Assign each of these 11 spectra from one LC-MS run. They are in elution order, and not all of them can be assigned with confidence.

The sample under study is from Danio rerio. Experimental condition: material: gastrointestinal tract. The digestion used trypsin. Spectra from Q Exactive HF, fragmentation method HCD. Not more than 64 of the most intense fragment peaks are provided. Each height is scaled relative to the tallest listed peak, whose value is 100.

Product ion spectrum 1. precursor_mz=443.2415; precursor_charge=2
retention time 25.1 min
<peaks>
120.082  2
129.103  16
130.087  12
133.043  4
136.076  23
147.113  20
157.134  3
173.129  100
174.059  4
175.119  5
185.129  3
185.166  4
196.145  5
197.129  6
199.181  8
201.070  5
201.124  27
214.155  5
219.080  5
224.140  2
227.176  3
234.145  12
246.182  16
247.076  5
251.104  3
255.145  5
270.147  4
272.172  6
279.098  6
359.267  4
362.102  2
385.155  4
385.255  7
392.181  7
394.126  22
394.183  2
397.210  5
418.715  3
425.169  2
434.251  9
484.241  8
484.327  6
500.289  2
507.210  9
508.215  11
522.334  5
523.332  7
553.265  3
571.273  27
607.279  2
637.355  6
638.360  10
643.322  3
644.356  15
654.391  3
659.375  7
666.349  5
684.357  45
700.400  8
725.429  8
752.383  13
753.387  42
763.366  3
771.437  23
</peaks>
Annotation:
m/z 129.103: y1-H2O
m/z 130.087: y1-NH3
m/z 136.076: immonium Y
m/z 147.113: y1
m/z 173.129: a2
m/z 199.181: int. LL-CO
m/z 201.124: b2
m/z 227.176: int. LL
m/z 234.145: y2
m/z 251.104: int. SY
m/z 397.210: y3
m/z 425.169: int. SSYS
m/z 484.241: y4
m/z 553.265: y5-H2O
m/z 571.273: y5
m/z 666.349: y6-H2O
m/z 684.357: y6
Plausible peptides:
1) SLLSSYSK with an M+1 precursor, 99%
PTMs: none | Elemental formula: C39H65N9O14 | Explained intensity: 48%

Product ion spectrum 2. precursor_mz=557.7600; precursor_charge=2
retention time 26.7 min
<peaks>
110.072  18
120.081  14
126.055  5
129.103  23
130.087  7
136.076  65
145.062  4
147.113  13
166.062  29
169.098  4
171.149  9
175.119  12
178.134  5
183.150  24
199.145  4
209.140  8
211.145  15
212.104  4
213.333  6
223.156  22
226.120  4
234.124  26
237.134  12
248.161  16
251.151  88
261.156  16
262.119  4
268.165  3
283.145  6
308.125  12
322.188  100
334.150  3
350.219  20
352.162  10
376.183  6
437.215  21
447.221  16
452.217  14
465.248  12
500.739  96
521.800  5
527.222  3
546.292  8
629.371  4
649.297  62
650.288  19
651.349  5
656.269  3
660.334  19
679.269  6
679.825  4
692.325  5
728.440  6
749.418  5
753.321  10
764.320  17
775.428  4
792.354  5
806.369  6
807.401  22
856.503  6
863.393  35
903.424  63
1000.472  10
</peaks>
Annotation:
m/z 120.081: immonium F
m/z 129.103: y1-H2O
m/z 130.087: y1-NH3
m/z 136.076: immonium Y
m/z 145.062: b2
m/z 147.113: y1
m/z 261.156: y2
m/z 308.125: b3
m/z 376.183: y3
m/z 447.221: y4
m/z 546.292: y5
m/z 650.288: b6-H2O
m/z 660.334: y6
m/z 807.401: y7
Plausible peptides:
1) SGYFNVADNK, 99%
PTMs: none | Elemental formula: C49H71N13O17 | Explained intensity: 22%

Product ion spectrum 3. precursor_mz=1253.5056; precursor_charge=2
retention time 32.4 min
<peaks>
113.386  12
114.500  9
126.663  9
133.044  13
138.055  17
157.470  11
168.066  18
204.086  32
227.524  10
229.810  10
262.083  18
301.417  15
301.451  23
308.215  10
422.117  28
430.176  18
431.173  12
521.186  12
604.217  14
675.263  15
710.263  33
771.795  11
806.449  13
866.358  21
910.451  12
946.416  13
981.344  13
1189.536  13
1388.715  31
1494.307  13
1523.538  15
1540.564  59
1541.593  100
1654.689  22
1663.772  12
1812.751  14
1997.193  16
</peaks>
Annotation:
m/z 133.044: a1
m/z 262.083: b2
m/z 422.117: b3
m/z 521.186: b4
m/z 604.217: b5-H2O
m/z 675.263: b6-H2O
m/z 710.263: y5
m/z 866.358: y7
m/z 946.416: b9-H2O
m/z 1523.538: y13-NH3
m/z 1540.564: y13
Plausible peptides:
1) C[+57.0215]TC[+57.0215]VTAGTLPNSC[+57.0215]TDGVC[+57.0215]QC[+57.0215]DK with an M+2 precursor, 90%
PTMs: carbamidomethylation on C1, carbamidomethylation on C3, carbamidomethylation on C13, carbamidomethylation on C18 and carbamidomethylation on C20 | Elemental formula: C95H158N30O39S5 | Explained intensity: 34%

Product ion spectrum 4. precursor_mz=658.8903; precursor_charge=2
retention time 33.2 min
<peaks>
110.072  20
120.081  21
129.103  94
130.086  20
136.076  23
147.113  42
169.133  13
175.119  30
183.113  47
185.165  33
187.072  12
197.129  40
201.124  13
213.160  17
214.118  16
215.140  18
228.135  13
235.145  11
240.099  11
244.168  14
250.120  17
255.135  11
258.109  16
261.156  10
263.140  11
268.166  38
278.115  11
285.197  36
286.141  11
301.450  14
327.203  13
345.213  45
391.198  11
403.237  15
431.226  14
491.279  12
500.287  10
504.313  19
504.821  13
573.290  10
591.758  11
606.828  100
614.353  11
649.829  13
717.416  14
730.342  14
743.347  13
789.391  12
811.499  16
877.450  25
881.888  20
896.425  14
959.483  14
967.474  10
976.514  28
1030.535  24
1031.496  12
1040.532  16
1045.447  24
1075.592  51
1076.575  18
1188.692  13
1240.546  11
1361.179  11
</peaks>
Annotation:
m/z 175.119: y1
m/z 717.416: y7
m/z 877.450: y8
m/z 959.483: y9-NH3
m/z 976.514: y9
m/z 1075.592: y10
m/z 1188.692: y11
Plausible peptides:
1) KIVVC[+57.0215]TLVTAGR, 90%
PTMs: carbamidomethylation on C5 | Elemental formula: C57H105N17O16S | Explained intensity: 13%

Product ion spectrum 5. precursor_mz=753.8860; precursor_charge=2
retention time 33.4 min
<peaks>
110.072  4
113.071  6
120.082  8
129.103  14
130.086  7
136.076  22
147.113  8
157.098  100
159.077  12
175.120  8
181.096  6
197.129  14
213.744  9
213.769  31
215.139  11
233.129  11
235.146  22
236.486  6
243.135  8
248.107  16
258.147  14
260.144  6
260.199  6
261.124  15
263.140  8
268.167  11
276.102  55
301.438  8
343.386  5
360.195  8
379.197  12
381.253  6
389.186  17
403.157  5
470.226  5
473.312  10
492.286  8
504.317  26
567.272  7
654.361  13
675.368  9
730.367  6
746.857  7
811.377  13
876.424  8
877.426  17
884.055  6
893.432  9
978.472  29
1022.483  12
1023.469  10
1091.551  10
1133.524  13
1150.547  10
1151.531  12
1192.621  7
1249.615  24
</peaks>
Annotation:
m/z 129.103: y1-H2O
m/z 130.086: y1-NH3
m/z 147.113: y1
m/z 159.077: b2
m/z 258.147: b3
m/z 260.199: y2
m/z 473.312: y4
m/z 675.368: y6
m/z 877.426: y8
m/z 978.472: y9
m/z 1091.551: y10
m/z 1192.621: y11
m/z 1249.615: y12
Plausible peptides:
1) SAVGTLTSDSN[+0.9840]NVIK, 85%
2) SAVGTLTSDSNN[+0.9840]VIK, 10%
PTMs: deamidation on N11 | Elemental formula: C62H107N17O26 | Explained intensity: 22%

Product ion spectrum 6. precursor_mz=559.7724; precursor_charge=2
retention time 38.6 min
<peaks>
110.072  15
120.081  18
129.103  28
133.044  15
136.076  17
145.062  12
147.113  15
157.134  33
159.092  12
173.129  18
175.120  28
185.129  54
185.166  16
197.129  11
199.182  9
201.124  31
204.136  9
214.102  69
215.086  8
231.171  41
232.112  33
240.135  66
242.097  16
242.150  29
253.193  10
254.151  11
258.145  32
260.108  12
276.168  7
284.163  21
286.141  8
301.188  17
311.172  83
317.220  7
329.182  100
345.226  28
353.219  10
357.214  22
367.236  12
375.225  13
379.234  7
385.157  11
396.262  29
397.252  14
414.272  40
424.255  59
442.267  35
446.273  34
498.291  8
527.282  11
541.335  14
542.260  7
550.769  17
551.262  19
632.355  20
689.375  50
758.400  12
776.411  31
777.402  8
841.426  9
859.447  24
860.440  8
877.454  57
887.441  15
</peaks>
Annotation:
m/z 133.044: a1
m/z 159.092: immonium W
m/z 175.120: y1
m/z 232.112: a2
m/z 242.097: b2-H2O
m/z 260.108: b2
m/z 276.168: y2
m/z 446.273: y4
m/z 550.769: p-H2O 2+
m/z 551.262: p-NH3 2+
m/z 632.355: y5
m/z 689.375: y6
m/z 758.400: y7-H2O
m/z 776.411: y7
m/z 859.447: y8
Plausible peptides:
1) C[+57.0215]VT[-18.0106]SGWGLTR, 70%

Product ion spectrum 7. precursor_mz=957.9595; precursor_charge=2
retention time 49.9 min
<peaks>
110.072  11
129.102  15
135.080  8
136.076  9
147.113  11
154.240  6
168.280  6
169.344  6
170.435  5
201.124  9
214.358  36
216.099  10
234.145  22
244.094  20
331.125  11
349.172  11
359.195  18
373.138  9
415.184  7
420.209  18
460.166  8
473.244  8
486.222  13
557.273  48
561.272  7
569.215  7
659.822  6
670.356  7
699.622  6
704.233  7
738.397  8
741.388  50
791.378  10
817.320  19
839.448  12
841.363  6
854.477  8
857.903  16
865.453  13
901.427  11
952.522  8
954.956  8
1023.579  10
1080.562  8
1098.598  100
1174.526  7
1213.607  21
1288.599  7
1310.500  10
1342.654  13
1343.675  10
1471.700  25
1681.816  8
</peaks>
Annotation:
m/z 110.072: immonium H
m/z 129.102: y1-H2O
m/z 147.113: y1
m/z 201.124: b2
m/z 216.099: int. N[+0.9840]Q-CO
m/z 234.145: y2
m/z 244.094: int. N[+0.9840]Q
m/z 331.125: int. SN[+0.9840]Q
m/z 349.172: y3
m/z 373.138: int. N[+0.9840]QE
m/z 420.209: y4
m/z 460.166: int. SN[+0.9840]QE
m/z 557.273: y5
m/z 670.356: y6
m/z 741.388: y7
m/z 791.378: y14-H2O 2+
m/z 817.320: b7
m/z 854.477: y8
m/z 857.903: y15 2+
m/z 901.427: y16 2+
m/z 1098.598: y10
m/z 1174.526: b10
m/z 1213.607: y11
m/z 1342.654: y12
m/z 1471.700: y13
Plausible peptides:
1) ISN[+0.9840]QEEDPFIAIHADSK, 75%
2) ISNQ[+0.9840]EEDPFIAIHADSK, 20%

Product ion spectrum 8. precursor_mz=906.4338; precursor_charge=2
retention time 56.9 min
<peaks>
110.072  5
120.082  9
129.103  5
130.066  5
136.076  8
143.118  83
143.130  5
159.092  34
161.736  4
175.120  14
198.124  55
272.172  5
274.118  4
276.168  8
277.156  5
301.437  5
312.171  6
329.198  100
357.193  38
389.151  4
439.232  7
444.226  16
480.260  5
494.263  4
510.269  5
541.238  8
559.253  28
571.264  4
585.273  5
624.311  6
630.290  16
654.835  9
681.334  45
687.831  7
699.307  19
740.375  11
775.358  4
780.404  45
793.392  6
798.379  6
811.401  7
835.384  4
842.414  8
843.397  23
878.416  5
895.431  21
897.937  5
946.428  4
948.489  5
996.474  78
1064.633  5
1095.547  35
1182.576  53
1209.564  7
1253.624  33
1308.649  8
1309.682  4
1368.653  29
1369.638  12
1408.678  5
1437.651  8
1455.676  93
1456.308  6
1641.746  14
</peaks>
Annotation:
m/z 136.076: immonium Y
m/z 143.118: a1
m/z 159.092: immonium W
m/z 175.120: y1
m/z 274.118: int. WS
m/z 276.168: y2
m/z 329.198: a2
m/z 357.193: b2
m/z 439.232: y3
m/z 444.226: b3
m/z 510.269: y4
m/z 541.238: b4-H2O
m/z 559.253: b4
m/z 624.311: y5
m/z 630.290: b5
m/z 681.334: y6
m/z 699.307: b6-H2O
m/z 780.404: y7
m/z 798.379: b7-H2O
m/z 895.431: y8
m/z 996.474: y9
m/z 1095.547: y10
m/z 1182.576: y11
m/z 1253.624: y12
m/z 1368.653: y13
m/z 1455.676: y14
m/z 1641.746: y15
Plausible peptides:
1) [+57.0215]-LWSDASVTDVGNAYTR, 80%

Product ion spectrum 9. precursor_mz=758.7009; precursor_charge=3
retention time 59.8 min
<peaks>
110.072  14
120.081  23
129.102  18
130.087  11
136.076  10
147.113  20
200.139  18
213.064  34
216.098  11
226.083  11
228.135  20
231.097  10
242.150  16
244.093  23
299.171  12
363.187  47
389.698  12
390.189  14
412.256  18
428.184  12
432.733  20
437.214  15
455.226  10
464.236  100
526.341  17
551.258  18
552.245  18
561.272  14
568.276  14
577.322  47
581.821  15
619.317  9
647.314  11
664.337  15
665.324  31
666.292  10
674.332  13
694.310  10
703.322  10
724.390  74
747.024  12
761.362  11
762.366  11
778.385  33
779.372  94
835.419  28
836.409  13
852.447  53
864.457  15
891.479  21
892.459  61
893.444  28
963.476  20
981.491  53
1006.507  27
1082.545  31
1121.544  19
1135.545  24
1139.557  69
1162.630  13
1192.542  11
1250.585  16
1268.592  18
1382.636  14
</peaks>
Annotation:
m/z 110.072: immonium H
m/z 120.081: immonium F
m/z 129.102: y1-H2O
m/z 130.087: y1-NH3
m/z 147.113: y1
m/z 200.139: int. NI-CO
m/z 216.098: int. NE-CO
m/z 226.083: int. NE-H2O
m/z 228.135: int. NI
m/z 231.097: int. TE
m/z 244.093: int. NE
m/z 363.187: y3
m/z 390.189: b7 2+
m/z 437.214: b4
m/z 464.236: y4
m/z 551.258: b5
m/z 561.272: y10-H2O 2+
m/z 568.276: b10 2+
m/z 577.322: y5
m/z 647.314: b12 2+
m/z 664.337: b6
m/z 703.322: b13-NH3 2+
m/z 724.390: y6
m/z 761.362: b7-H2O
m/z 779.372: b7
m/z 835.419: y7-NH3
m/z 852.447: y7
m/z 864.457: a8
m/z 892.459: b8
m/z 963.476: y8-H2O
m/z 981.491: y8
m/z 1006.507: b9
m/z 1082.545: y9
m/z 1121.544: y10-H2O
m/z 1135.545: b10
m/z 1139.557: y10
m/z 1192.542: b11
m/z 1250.585: y11-H2O
m/z 1268.592: y11
m/z 1382.636: y12
Plausible peptides:
1) LGEHNIDINEGTEQFITSEK, 75%

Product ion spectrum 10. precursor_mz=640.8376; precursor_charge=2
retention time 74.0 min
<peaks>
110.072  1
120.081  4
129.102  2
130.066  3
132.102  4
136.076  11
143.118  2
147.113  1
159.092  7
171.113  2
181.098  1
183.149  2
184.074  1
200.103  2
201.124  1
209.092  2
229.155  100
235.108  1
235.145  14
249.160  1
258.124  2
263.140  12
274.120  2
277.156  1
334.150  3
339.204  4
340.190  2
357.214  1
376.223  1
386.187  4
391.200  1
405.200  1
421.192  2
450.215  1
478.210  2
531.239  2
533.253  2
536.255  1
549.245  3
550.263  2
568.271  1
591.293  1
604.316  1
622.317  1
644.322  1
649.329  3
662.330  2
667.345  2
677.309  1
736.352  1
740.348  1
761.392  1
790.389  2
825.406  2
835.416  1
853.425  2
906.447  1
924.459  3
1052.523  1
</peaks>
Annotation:
m/z 120.081: immonium F
m/z 132.102: y1
m/z 136.076: immonium Y
m/z 143.118: int. IG-CO
m/z 159.092: immonium W
m/z 171.113: int. IG
m/z 200.103: int. AQ
m/z 229.155: y2
m/z 235.108: int. SF
m/z 235.145: a2
m/z 249.160: int. YI-CO
m/z 258.124: int. WA
m/z 263.140: b2
m/z 277.156: int. YI
m/z 339.204: y3-H2O
m/z 340.190: y3-NH3
m/z 357.214: y3
m/z 376.223: b3
m/z 478.210: int. GSFW
m/z 533.253: int. FWAQ
m/z 649.329: b6-H2O
m/z 667.345: b6
m/z 761.392: y6
m/z 835.416: b7-H2O
m/z 853.425: b7
m/z 906.447: b8-H2O
m/z 924.459: b8
m/z 1052.523: b9
Plausible peptides:
1) VYIGSFWAQPL, 99%
PTMs: none | Elemental formula: C64H89N13O15 | Explained intensity: 78%

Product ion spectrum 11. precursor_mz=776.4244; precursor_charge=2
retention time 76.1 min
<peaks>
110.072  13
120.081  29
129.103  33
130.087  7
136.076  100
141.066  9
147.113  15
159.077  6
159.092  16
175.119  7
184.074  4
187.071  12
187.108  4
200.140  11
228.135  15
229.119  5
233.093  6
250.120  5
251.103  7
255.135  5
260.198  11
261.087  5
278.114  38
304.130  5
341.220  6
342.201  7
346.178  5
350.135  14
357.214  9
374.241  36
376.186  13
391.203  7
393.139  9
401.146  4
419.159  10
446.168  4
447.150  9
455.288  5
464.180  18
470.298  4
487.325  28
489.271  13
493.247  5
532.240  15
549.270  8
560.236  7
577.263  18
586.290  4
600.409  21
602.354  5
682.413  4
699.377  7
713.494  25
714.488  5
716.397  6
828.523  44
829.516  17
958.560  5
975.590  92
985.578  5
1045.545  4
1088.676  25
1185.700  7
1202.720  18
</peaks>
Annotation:
m/z 120.081: immonium F
m/z 129.103: y1-H2O
m/z 130.087: y1-NH3
m/z 136.076: immonium Y
m/z 147.113: y1
m/z 159.077: a2
m/z 187.071: b2
m/z 200.140: int. NL-CO
m/z 228.135: int. NL
m/z 229.119: int. DL
m/z 250.120: int. YN-CO
m/z 260.198: y2
m/z 278.114: int. YN
m/z 341.220: int. LLN
m/z 342.201: int. DLL
m/z 350.135: b3
m/z 357.214: y3-NH3
m/z 374.241: y3
m/z 376.186: int. LFD
m/z 393.139: int. DYN
m/z 446.168: b4-H2O
m/z 447.150: b4-NH3
m/z 455.288: int. DLLL
m/z 464.180: b4
m/z 470.298: y4-NH3
m/z 487.325: y4
m/z 489.271: int. LFDL
m/z 549.270: a5
m/z 560.236: b5-NH3
m/z 577.263: b5
m/z 600.409: y5
m/z 713.494: y6
m/z 828.523: y7
m/z 958.560: y8-NH3
m/z 975.590: y8
m/z 1088.676: y9
m/z 1185.700: y10-NH3
m/z 1202.720: y10
Plausible peptides:
1) ADYNLFDLLLNLK, 99%
PTMs: none | Elemental formula: C73H114N16O21 | Explained intensity: 80%